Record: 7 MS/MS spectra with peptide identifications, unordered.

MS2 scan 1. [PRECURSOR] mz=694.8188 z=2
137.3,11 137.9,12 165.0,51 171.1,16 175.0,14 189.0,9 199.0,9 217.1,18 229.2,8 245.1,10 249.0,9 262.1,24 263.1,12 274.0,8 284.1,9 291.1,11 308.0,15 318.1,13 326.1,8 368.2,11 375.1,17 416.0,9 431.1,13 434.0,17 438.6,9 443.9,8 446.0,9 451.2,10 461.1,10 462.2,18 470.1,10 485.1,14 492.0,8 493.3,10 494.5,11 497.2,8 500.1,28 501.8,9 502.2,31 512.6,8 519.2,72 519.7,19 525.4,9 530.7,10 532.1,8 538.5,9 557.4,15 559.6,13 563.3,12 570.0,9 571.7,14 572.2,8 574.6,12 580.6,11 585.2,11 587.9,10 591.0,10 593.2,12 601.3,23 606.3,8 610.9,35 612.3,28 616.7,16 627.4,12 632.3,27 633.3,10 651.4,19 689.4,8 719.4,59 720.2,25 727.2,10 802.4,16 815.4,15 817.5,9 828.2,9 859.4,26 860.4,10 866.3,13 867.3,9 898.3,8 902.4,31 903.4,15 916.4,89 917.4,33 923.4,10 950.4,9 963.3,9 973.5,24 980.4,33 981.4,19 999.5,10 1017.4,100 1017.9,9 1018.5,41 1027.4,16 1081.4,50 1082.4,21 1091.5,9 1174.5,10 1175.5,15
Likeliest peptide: FC(+57.02)TGGM(+15.99)SLGSLSR
Reliability: 99%
Mods: carbamidomethylation on C2 and oxidation on M6
Theoretical neutral mass: 1387.6224 Da
Precursor error: +0.5 ppm
Bond coverage: 11 of 12
Precursor neutral mass: 1387.623 Da
Order not shown by the fragments: F1-C2
Annotated peaks:
- 175.0: y1
- 262.1: y2
- 308.0: b2
- 375.1: y3
- 462.2: y4
- 502.2: y5-NH3
- 519.2: y5
- 632.3: y6
- 633.3: y6 iso1
- 719.4: y7
- 720.2: y7 iso1
- 866.3: y8
- 867.3: y8 iso1
- 923.4: y9
- 980.4: y10
- 981.4: y10 iso1
- 1081.4: y11
- 1082.4: y11 iso1

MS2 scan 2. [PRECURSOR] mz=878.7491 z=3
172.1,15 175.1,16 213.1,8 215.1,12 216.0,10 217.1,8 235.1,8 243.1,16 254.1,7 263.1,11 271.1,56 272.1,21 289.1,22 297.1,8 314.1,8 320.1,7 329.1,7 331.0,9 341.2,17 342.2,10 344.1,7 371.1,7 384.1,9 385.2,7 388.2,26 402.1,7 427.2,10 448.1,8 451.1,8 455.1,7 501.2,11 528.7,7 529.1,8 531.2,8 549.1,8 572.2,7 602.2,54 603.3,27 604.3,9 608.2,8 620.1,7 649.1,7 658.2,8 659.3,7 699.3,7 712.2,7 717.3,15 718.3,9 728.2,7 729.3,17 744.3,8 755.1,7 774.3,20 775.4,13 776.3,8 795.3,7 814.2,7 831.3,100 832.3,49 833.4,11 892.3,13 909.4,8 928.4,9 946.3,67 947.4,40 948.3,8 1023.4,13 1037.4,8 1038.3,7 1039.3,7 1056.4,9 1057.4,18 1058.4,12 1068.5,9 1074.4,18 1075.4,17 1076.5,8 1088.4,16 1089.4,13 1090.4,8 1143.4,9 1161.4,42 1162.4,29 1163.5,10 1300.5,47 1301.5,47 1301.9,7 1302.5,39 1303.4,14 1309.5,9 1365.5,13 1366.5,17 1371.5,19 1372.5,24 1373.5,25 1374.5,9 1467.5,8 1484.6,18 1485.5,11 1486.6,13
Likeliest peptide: FDGQTYTLELTGFSQDGGDTLVNR
Reliability: 99%
Mods: none
Theoretical neutral mass: 2633.2245 Da
Precursor error: +0.4 ppm
Bond coverage: 17 of 23
Precursor neutral mass: 2633.225 Da
Order not shown by the fragments: F1-D2, T7-T11, G12-F13
Annotated peaks:
- 175.1: y1
- 235.1: a2
- 263.1: b2
- 271.1: y2-H2O
- 289.1: y2
- 320.1: b3
- 371.1: y3-NH3
- 388.2: y3
- 448.1: b4
- 501.2: y4
- 531.2: b5-H2O
- 549.1: b5
- 602.2: y5
- 603.3: y5 iso1
- 699.3: y6-H2O
- 712.2: b6
- 717.3: y6
- 718.3: y6 iso1
- 728.2: b13-H2O++
- 774.3: y7
- 795.3: b7-H2O
- 814.2: y8-NH3
- 831.3: y8
- 832.3: y8 iso1
- 909.4: b8-NH3
- 928.4: y9-H2O
- 946.3: y9
- 947.4: y9 iso1
- 1037.4: b9-H2O
- 1056.4: y10-H2O
- 1057.4: y10-NH3
- 1058.4: y10-NH3 iso1
- 1074.4: y10
- 1161.4: y11
- 1162.4: y11 iso1
- 1309.5: b12-NH3
- 1365.5: y13

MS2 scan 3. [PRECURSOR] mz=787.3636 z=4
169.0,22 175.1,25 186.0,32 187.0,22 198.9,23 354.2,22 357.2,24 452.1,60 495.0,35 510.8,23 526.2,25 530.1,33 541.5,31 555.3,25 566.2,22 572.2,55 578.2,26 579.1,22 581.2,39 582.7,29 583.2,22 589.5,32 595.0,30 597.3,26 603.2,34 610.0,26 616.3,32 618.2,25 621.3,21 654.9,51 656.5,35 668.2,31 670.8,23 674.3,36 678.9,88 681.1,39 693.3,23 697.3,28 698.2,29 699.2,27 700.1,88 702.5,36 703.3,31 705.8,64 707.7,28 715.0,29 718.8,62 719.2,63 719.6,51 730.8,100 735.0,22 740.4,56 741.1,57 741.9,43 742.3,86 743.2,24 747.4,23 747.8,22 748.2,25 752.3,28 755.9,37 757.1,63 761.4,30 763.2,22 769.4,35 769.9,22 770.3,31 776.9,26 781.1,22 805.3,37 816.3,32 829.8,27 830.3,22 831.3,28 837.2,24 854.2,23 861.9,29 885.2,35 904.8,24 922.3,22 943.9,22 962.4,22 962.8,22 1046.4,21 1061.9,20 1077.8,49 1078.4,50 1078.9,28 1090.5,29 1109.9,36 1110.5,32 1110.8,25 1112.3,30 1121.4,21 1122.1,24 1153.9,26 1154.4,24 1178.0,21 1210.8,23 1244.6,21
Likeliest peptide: DTIGQGGVLSPGDVQHM(+15.99)SAGTGIM(+15.99)HSEYNR
Reliability: 90%
Mods: oxidation on M17 and oxidation on M24
Theoretical neutral mass: 3145.4193 Da
Precursor error: +1.9 ppm
Bond coverage: 11 of 29
Precursor neutral mass: 3145.425 Da
Order not shown by the fragments: D1-G6, G7-L9, G12-Q15, H16-G20, T21-M24, Y28-N29
Annotated peaks:
- 175.1: y1
- 198.9: b2-H2O
- 452.1: y3
- 572.2: b6
- 581.2: y4
- 668.2: y5
- 740.4: y20+++
- 769.4: y21+++
- 805.3: y6
- 861.9: y15++
- 962.8: b20++
- 1061.9: y19++
- 1109.9: y20++
- 1153.9: y21++

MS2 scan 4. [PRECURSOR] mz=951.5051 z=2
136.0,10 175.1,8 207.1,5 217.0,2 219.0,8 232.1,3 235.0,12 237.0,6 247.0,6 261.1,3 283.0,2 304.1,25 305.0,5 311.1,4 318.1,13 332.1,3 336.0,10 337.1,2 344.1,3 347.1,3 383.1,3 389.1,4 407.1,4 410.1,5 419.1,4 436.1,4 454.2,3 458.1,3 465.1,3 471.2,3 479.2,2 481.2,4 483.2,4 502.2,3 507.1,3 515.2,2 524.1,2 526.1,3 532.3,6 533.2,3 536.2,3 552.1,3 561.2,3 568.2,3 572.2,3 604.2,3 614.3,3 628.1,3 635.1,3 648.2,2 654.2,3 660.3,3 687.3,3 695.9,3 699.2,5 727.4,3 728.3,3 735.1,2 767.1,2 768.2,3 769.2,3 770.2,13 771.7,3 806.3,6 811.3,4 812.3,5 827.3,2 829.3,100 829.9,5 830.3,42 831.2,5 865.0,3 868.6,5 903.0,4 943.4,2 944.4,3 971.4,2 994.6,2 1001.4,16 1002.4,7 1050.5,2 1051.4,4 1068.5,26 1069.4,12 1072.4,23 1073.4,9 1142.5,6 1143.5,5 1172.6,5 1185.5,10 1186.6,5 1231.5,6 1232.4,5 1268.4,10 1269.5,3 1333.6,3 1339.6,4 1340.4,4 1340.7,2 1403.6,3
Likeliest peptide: MIVTGDITQTDLPLTQR
Reliability: 90%
Mods: none
Theoretical neutral mass: 1900.9928 Da
Precursor error: +1.5 ppm
Bond coverage: 7 of 16
Precursor neutral mass: 1900.996 Da
Order not shown by the fragments: M1-I2, T4-G5, D6-I7, T8-D11, P13-Q16
Annotated peaks:
- 175.1: y1
- 344.1: b3
- 502.2: b5
- 614.3: y5
- 727.4: y6
- 829.3: y15++
- 1172.6: y10

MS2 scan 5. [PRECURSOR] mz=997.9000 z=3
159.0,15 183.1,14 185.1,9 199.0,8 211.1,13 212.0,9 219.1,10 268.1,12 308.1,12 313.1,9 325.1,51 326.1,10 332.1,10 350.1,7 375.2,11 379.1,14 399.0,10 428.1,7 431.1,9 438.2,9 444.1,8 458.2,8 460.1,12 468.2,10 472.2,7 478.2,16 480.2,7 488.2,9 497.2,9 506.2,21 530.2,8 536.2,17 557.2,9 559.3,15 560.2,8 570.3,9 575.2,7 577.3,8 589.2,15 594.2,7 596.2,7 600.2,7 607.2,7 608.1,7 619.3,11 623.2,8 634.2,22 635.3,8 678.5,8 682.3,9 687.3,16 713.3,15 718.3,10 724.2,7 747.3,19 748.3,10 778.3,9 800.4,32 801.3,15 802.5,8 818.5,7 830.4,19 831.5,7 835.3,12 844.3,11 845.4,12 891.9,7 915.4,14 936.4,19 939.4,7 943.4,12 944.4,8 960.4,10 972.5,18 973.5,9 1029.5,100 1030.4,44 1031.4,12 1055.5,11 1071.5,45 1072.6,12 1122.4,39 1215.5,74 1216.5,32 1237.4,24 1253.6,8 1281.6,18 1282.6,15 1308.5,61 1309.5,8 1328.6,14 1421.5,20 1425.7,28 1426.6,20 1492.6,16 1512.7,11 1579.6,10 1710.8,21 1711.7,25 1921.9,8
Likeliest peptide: NPIIGVVHLQPLPTSPLWGGDLQAIISR
Reliability: 99%
Mods: none
Theoretical neutral mass: 2990.6706 Da
Precursor error: +2.5 ppm
Bond coverage: 19 of 27
Precursor neutral mass: 2990.678 Da
Order not shown by the fragments: N1-I3, G5-V6, V7-H8, P11-L12, P13-T14, I26-R28
Annotated peaks:
- 159.0: immonium W
- 308.1: b3-NH3
- 325.1: b3
- 375.2: y3
- 438.2: b4
- 458.2: y8++
- 472.2: b9++
- 478.2: b5-NH3
- 488.2: y4
- 536.2: b10++
- 559.3: y5
- 577.3: b6-NH3
- 594.2: b6
- 687.3: y6
- 713.3: y13++
- 800.4: y7
- 801.3: y7 iso1
- 830.4: b8
- 831.5: b8 iso1
- 915.4: y8
- 943.4: b9
- 944.4: b9 iso1
- 972.5: y9
- 973.5: y9 iso1
- 1029.5: y10
- 1030.4: y10 iso1
- 1071.5: b10
- 1072.6: b10 iso1
- 1215.5: y11
- 1216.5: y11 iso1
- 1281.6: b12
- 1282.6: b12 iso1
- 1328.6: y12
- 1425.7: y13
- 1426.6: y13 iso1
- 1512.7: y14
- 1710.8: y16
- 1711.7: y16 iso1

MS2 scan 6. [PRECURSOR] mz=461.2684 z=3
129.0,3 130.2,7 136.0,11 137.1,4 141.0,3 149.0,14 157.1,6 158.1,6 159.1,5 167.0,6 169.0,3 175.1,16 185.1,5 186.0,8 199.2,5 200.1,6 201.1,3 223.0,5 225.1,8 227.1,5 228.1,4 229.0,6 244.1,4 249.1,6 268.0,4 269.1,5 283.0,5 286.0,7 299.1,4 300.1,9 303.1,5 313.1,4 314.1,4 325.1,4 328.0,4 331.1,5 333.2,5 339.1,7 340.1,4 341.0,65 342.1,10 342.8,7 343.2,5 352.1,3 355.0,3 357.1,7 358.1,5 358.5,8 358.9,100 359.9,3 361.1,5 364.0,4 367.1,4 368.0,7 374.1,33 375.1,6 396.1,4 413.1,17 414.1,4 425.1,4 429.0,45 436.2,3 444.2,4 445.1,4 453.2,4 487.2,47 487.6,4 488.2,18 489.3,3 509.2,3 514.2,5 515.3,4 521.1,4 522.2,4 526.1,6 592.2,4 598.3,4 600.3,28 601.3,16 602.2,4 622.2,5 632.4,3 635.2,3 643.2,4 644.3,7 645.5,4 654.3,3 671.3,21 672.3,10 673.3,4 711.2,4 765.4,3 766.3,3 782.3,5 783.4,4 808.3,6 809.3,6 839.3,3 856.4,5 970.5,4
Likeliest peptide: INNALGQALLAQR
Reliability: 99%
Mods: none
Theoretical neutral mass: 1380.7837 Da
Precursor error: -0.3 ppm
Bond coverage: 8 of 12
Precursor neutral mass: 1380.783 Da
Order not shown by the fragments: I1-A4, G6-Q7
Annotated peaks:
- 175.1: y1
- 200.1: a2
- 303.1: y2
- 314.1: a3
- 374.1: y3
- 375.1: y3 iso1
- 413.1: b4
- 414.1: b4 iso1
- 429.0: y8++
- 487.2: y4
- 526.1: b5
- 600.3: y5
- 671.3: y6
- 672.3: y6 iso1
- 711.2: b7
- 782.3: b8
- 856.4: y8

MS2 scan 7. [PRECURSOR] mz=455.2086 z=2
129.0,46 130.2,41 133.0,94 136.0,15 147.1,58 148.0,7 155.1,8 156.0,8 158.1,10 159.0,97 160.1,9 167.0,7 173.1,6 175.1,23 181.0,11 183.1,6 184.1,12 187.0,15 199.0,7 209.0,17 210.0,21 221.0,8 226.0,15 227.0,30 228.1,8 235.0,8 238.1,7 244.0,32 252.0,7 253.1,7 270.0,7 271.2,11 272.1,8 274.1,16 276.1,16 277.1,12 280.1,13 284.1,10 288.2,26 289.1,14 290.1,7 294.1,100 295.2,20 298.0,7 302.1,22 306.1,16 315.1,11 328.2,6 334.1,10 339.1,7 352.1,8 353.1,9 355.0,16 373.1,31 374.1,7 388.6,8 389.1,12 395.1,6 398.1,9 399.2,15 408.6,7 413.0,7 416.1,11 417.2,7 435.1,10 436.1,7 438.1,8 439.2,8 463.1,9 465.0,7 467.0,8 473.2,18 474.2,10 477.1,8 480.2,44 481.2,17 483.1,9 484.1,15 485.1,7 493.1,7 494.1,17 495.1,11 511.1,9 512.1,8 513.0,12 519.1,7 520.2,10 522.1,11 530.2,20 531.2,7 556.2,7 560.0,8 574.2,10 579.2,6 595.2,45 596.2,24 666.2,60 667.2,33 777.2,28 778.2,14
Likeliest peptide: DQADWFK
Reliability: 99%
Mods: none
Theoretical neutral mass: 908.4028 Da
Precursor error: -0.2 ppm
Bond coverage: 5 of 6
Precursor neutral mass: 908.403 Da
Order not shown by the fragments: D1-Q2
Annotated peaks:
- 129.0: y1-H2O
- 147.1: y1
- 159.0: immonium W
- 226.0: b2-H2O
- 227.0: b2-NH3
- 244.0: b2
- 276.1: y2-H2O
- 294.1: y2
- 298.0: b3-NH3
- 315.1: b3
- 413.0: b4-NH3
- 480.2: y3
- 481.2: y3 iso1
- 595.2: y4
- 666.2: y5
- 667.2: y5 iso1

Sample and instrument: The analysed material came from Trichodesmium erythraeum IMS101. Proteins were cut into peptides with trypsin. Acquired on Orbitrap Fusion. MS2 resolution: low (0.5 m/z tolerance).